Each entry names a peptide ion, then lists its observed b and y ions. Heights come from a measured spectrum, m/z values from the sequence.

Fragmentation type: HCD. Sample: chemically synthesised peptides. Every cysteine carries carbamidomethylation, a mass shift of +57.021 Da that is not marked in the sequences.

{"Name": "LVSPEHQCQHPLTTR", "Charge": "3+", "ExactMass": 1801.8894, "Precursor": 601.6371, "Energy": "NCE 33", "data": {"175.119": [507, "y1"], "213.160": [988, "b2"], "587.351": [842, "y5"], "639.312": [999, "y10++"], "752.360": [752, "y12++"], "795.876": [891, "y13++"], "1140.558": [454, "y9"]}}

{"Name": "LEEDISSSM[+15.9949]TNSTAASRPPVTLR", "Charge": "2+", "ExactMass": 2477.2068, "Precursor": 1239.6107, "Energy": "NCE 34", "data": {"175.119": [572, "y1"], "243.134": [204, "b2"], "389.251": [65, "y3"], "487.203": [315, "b4"], "628.359": [69, "y12++"], "682.425": [999, "y6"], "685.381": [271, "y13++"], "735.905": [79, "y14++"], "996.513": [260, "y19++"]}}

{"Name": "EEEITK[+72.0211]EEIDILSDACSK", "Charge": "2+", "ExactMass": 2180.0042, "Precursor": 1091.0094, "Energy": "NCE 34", "data": {"147.113": [599, "y1"], "234.145": [707, "y2"], "259.092": [999, "b2"], "388.135": [813, "b3"]}}

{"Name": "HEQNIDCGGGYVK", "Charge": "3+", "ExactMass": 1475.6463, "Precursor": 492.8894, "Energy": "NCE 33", "data": {"134.058": [1, "b2++"], "147.113": [113, "y1"], "198.087": [7, "b3++"], "205.126": [1, "y3++"], "233.637": [3, "y4++"], "246.181": [127, "y2"], "255.109": [44, "b4++"], "262.147": [10, "y5++"], "267.109": [263, "b2"], "290.658": [5, "y6++"], "311.651": [27, "b5++"], "369.164": [13, "b6++"], "370.673": [46, "y7++"], "395.167": [199, "b3"], "409.245": [51, "y3"], "428.187": [3, "y8++"], "466.266": [75, "y4"], "477.690": [1, "b8++"], "506.201": [1, "b9++"], "509.210": [999, "b4"], "523.287": [170, "y5"], "580.309": [418, "y6"], "622.294": [141, "b5"], "737.321": [147, "b6"], "740.340": [354, "y7"], "855.367": [323, "y8"], "897.352": [3, "b7"], "954.373": [1, "b8"], "968.451": [5, "y9"], "1011.395": [1, "b9"], "1068.416": [10, "b10"], "1231.480": [3, "b11"]}}

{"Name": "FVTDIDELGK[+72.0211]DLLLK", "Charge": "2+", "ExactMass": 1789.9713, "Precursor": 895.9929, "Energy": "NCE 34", "data": {"147.113": [269, "y1"], "247.144": [971, "b2"], "260.197": [280, "y2"], "348.192": [175, "b3"], "373.281": [205, "y3"], "463.219": [446, "b4"], "486.365": [349, "y4"], "576.303": [70, "b5"], "601.392": [324, "y5"], "608.345": [30, "y10++"], "801.508": [191, "y6"], "820.372": [36, "b7"], "858.529": [999, "y7"], "971.614": [501, "y8"], "1100.656": [366, "y9"], "1215.683": [893, "y10"], "1328.767": [239, "y11"], "1443.794": [228, "y12"], "1544.842": [481, "y13"]}}

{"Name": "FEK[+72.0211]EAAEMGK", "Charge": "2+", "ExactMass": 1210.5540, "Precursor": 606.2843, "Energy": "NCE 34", "data": {"147.113": [199, "y1"], "204.134": [492, "y2"], "277.118": [300, "b2"], "335.175": [568, "y3"], "464.217": [284, "y4"], "468.229": [154, "y8++"], "477.234": [322, "b3"], "532.750": [13, "y9++"], "535.254": [389, "y5"], "606.292": [875, "y6"], "677.314": [42, "b5"], "735.334": [837, "y7"], "748.351": [32, "b6"], "877.394": [15, "b7"], "935.450": [999, "y8"], "1064.493": [194, "y9"]}}

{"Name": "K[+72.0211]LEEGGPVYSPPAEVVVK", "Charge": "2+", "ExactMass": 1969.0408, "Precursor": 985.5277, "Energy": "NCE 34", "data": {"147.113": [167, "y1"], "246.181": [111, "y2"], "314.207": [335, "b2"], "345.250": [60, "y3"], "443.250": [298, "b3"], "444.318": [79, "y4"], "573.361": [57, "y5"], "594.337": [95, "y11++"], "838.503": [999, "y8"], "925.535": [246, "y9"], "1088.599": [218, "y10"], "1187.667": [54, "y11"], "1284.720": [135, "y12"], "1326.658": [122, "b12"], "1398.763": [127, "y14"], "1656.848": [54, "y16"]}}

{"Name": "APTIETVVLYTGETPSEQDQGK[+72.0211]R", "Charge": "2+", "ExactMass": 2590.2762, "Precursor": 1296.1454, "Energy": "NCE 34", "data": {"169.097": [145, "b2"], "175.119": [239, "y1"], "270.145": [296, "b3"], "383.229": [145, "b4"], "432.257": [90, "y3"], "512.271": [174, "b5"], "560.315": [999, "y4"], "613.319": [98, "b6"], "803.401": [132, "y6"], "811.456": [129, "b8"], "1116.528": [609, "y9"], "1217.576": [310, "y10"], "1403.640": [563, "y12"], "1504.687": [626, "y13"], "1667.751": [482, "y14"], "1780.835": [337, "y15"], "1879.903": [205, "y16"]}}

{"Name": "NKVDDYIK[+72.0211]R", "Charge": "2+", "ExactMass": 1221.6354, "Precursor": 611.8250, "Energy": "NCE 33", "data": {"175.119": [150, "y1"], "243.145": [184, "b2"], "342.214": [180, "b3"], "375.235": [46, "y2"], "457.241": [23, "b4"], "488.319": [64, "y3"], "554.803": [105, "y8++"], "572.267": [10, "b5"], "651.382": [257, "y4"], "766.409": [232, "y5"], "848.415": [15, "b7"], "881.436": [816, "y6"], "980.505": [999, "y7"]}}

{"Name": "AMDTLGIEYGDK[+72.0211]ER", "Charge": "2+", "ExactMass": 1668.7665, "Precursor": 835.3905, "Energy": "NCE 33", "data": {"175.119": [999, "y1"], "203.085": [91, "b2"], "318.112": [103, "b3"], "419.159": [127, "b4"], "504.278": [140, "y3"], "541.262": [69, "y8++"], "589.265": [87, "b6"], "676.326": [143, "y5"], "702.349": [103, "b7"], "839.389": [331, "y6"], "968.432": [464, "y7"], "1081.516": [244, "y8"], "1138.537": [729, "y9"], "1251.622": [113, "y10"]}}

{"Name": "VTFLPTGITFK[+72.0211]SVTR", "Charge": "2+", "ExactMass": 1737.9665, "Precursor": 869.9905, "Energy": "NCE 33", "data": {"175.119": [30, "y1"], "201.123": [51, "b2"], "276.167": [13, "y2"], "348.192": [72, "b3"], "375.235": [8, "y3"], "461.276": [17, "b4"], "462.267": [26, "y4"], "558.329": [4, "b5"], "639.856": [88, "y11++"], "662.383": [27, "y5"], "696.398": [18, "y12++"], "716.398": [3, "b7"], "809.452": [50, "y6"], "829.482": [4, "b8"], "910.499": [153, "y7"], "1023.583": [33, "y8"], "1080.605": [116, "y9"], "1181.652": [92, "y10"], "1278.705": [999, "y11"], "1391.789": [42, "y12"], "1538.858": [24, "y13"]}}